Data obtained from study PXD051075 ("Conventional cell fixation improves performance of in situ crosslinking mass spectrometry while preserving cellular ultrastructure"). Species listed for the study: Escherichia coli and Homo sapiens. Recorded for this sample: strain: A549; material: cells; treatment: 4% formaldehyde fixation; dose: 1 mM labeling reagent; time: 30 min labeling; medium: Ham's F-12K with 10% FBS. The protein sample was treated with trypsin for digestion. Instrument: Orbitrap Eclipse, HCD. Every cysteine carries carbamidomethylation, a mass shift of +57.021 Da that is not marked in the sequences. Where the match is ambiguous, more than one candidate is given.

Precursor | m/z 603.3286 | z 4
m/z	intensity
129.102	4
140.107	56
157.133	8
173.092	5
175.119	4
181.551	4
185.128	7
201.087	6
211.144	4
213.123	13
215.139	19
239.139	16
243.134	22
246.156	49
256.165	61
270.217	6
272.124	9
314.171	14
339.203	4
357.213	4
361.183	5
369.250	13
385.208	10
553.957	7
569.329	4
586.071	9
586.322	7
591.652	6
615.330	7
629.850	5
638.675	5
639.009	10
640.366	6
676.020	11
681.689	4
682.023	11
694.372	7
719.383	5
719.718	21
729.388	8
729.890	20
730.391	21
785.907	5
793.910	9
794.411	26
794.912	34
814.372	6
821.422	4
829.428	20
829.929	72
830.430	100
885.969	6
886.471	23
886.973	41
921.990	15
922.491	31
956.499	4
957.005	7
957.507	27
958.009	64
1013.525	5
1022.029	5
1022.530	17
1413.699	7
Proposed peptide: no reliable match